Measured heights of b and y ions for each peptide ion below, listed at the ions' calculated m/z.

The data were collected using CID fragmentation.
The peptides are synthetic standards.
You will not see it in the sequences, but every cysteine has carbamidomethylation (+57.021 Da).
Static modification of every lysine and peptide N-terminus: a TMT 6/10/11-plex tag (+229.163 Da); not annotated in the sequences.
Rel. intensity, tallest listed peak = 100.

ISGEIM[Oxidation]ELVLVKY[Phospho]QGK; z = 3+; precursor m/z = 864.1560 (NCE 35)
Masse 343.254 Int. 39.0 <b1>, Masse 376.276 Int. 70.0 <y1>, Masse 402.696 Int. 3.0 <y4^2+>, Masse 430.286 Int. 12.0 <b2>, Masse 433.297 Int. 34.0 <y2>, Masse 487.308 Int. 7.0 <b3>,
Masse 561.356 Int. 34.0 <y3>, Masse 581.325 Int. 39.0 <y5^2+>, Masse 616.350 Int. 44.0 <b4>, Masse 630.859 Int. 46.0 <y6^2+>, Masse 687.402 Int. 73.0 <y7^2+>, Masse 729.434 Int. 47.0 <b5>,
Masse 736.936 Int. 40.0 <y8^2+>, Masse 793.478 Int. 55.0 <y9^2+>, Masse 804.385 Int. 77.0 <y4>, Masse 857.999 Int. 2.0 <y10^2+>, Masse 876.470 Int. 9.0 <b6>, Masse 894.041 Int. 68.0 <b12^2+>,
Masse 931.517 Int. 13.0 <y11^2+>, Masse 988.059 Int. 18.0 <y12^2+>, Masse 1005.512 Int. 35.0 <b7>, Masse 1015.556 Int. 31.0 <b13^2+>, Masse 1052.580 Int. 22.0 <y13^2+>, Masse 1079.585 Int. 37.0 <b14^2+>,
Masse 1081.091 Int. 21.0 <y14^2+>, Masse 1108.096 Int. 41.0 <b15^2+>, Masse 1118.596 Int. 15.0 <b8>, Masse 1124.607 Int. 52.0 <y15^2+>, Masse 1161.643 Int. 42.0 <y5>, Masse 1217.665 Int. 100.0 <b9>,
Masse 1260.712 Int. 19.0 <y6>, Masse 1330.749 Int. 16.0 <b10>, Masse 1373.796 Int. 17.0 <y7>, Masse 1429.817 Int. 13.0 <b11>, Masse 1472.864 Int. 5.0 <y8>

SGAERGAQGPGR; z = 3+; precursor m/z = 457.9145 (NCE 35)
Masse 175.119 Int. 15.9 <y1>, Masse 232.140 Int. 3.2 <y2>, Masse 257.640 Int. 1.6 <y5^2+>, Masse 317.202 Int. 4.8 <b1>, Masse 329.193 Int. 12.7 <y3>, Masse 365.706 Int. 33.3 <b5^2+>,
Masse 374.224 Int. 6.3 <b2>, Masse 386.215 Int. 84.1 <y4>, Masse 394.217 Int. 9.5 <b6^2+>, Masse 399.720 Int. 76.2 <y8^2+>, Masse 429.735 Int. 15.9 <b7^2+>, Masse 445.261 Int. 39.7 <b3>,
Masse 493.764 Int. 38.1 <b8^2+>, Masse 499.760 Int. 6.3 <y10^2+>, Masse 514.273 Int. 25.4 <y5>, Masse 522.275 Int. 82.5 <b9^2+>, Masse 528.271 Int. 19.0 <y11^2+>, Masse 570.802 Int. 6.3 <b10^2+>,
Masse 574.303 Int. 44.4 <b4>, Masse 585.310 Int. 31.7 <y6>, Masse 599.312 Int. 100.0 <b11^2+>, Masse 642.332 Int. 42.8 <y7>

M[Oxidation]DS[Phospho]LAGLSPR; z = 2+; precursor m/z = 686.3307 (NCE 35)
Masse 272.172 Int. 49.0 <y2>, Masse 357.219 Int. 2.0 <y7^2+>, Masse 359.204 Int. 67.0 <y3>, Masse 377.206 Int. 19.0 <b1>, Masse 440.718 Int. 2.0 <y8^2+>, Masse 472.288 Int. 19.0 <y4>,
Masse 492.233 Int. 69.0 <b2>, Masse 498.232 Int. 12.0 <y9^2+>, Masse 529.309 Int. 99.0 <y5>, Masse 600.346 Int. 53.0 <y6>, Masse 659.231 Int. 30.0 <b3>, Masse 713.430 Int. 100.0 <y7>,
Masse 772.315 Int. 6.0 <b4>, Masse 843.352 Int. 30.0 <b5>, Masse 880.429 Int. 69.0 <y8>, Masse 900.374 Int. 12.0 <b6>, Masse 995.456 Int. 19.0 <y9>, Masse 1013.458 Int. 58.0 <b7>,
Masse 1100.490 Int. 8.0 <b8>, Masse 1197.542 Int. 19.0 <b9>

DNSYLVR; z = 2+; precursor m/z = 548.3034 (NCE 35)
Masse 175.119 Int. 23.0 <y1>, Masse 274.187 Int. 3.0 <y2>, Masse 345.197 Int. 31.0 <b1>, Masse 376.208 Int. 8.0 <y6^2+>, Masse 387.271 Int. 4.0 <y3>, Masse 459.240 Int. 8.0 <b2>,
Masse 637.367 Int. 10.0 <y5>, Masse 709.335 Int. 55.0 <b4>, Masse 751.410 Int. 48.0 <y6>, Masse 822.419 Int. 100.0 <b5>, Masse 921.488 Int. 68.0 <b6>

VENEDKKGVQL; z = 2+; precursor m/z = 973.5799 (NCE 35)
Masse 329.239 Int. 4.0 <b1>, Masse 458.281 Int. 6.0 <b2>, Masse 565.887 Int. 34.0 <y6^2+>, Masse 572.324 Int. 4.0 <b3>, Masse 623.400 Int. 3.0 <y7^2+>, Masse 687.922 Int. 3.0 <y8^2+>,
Masse 701.367 Int. 7.0 <b4>, Masse 744.943 Int. 19.0 <y9^2+>, Masse 765.958 Int. 27.0 <b7^2+>, Masse 773.508 Int. 6.0 <y5>, Masse 794.469 Int. 32.0 <b8^2+>, Masse 809.464 Int. 7.0 <y10^2+>,
Masse 816.394 Int. 77.0 <b5>, Masse 844.003 Int. 74.0 <b9^2+>, Masse 908.033 Int. 100.0 <b10^2+>, Masse 1130.766 Int. 67.0 <y6>, Masse 1173.652 Int. 5.0 <b6>, Masse 1245.793 Int. 10.0 <y7>,
Masse 1374.836 Int. 4.0 <y8>, Masse 1488.879 Int. 6.0 <y9>, Masse 1530.909 Int. 2.0 <b7>, Masse 1617.921 Int. 7.0 <y10>, Masse 1686.999 Int. 2.0 <b9>

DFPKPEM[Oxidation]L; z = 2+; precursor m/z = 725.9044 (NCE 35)
Masse 279.137 Int. 3.0 <y2>, Masse 345.197 Int. 87.0 <b1>, Masse 473.792 Int. 71.0 <b4^2+>, Masse 492.266 Int. 55.0 <b2>, Masse 505.233 Int. 16.0 <y4>, Masse 522.318 Int. 7.0 <b5^2+>,
Masse 553.810 Int. 3.0 <y7^2+>, Masse 586.839 Int. 100.0 <b6^2+>, Masse 589.318 Int. 5.0 <b3>, Masse 660.357 Int. 21.0 <b7^2+>, Masse 862.491 Int. 5.0 <y5>, Masse 946.576 Int. 38.0 <b4>,
Masse 959.543 Int. 51.0 <y6>, Masse 1043.629 Int. 22.0 <b5>, Masse 1106.612 Int. 43.0 <y7>, Masse 1172.672 Int. 2.0 <b6>

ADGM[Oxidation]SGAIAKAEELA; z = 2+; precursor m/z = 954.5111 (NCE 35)
Masse 301.207 Int. 4.5 <b1>, Masse 416.234 Int. 52.8 <b2>, Masse 473.256 Int. 5.6 <b3>, Masse 620.291 Int. 3.4 <b4>, Masse 688.884 Int. 21.4 <b10^2+>, Masse 707.323 Int. 3.4 <b5>,
Masse 718.387 Int. 2.2 <y12^2+>, Masse 724.403 Int. 12.4 <b11^2+>, Masse 764.345 Int. 3.4 <b6>, Masse 788.924 Int. 39.3 <b12^2+>, Masse 835.382 Int. 12.4 <b7>, Masse 853.445 Int. 100.0 <b13^2+>,
Masse 889.519 Int. 19.1 <y6>, Masse 909.987 Int. 55.1 <b14^2+>, Masse 960.556 Int. 14.6 <y7>, Masse 1019.503 Int. 7.9 <b9>, Masse 1073.640 Int. 10.1 <y8>, Masse 1144.677 Int. 4.5 <y9>,
Masse 1201.699 Int. 13.5 <y10>, Masse 1288.731 Int. 10.1 <y11>, Masse 1376.761 Int. 2.2 <b10>, Masse 1492.788 Int. 23.6 <y13>, Masse 1607.815 Int. 3.4 <y14>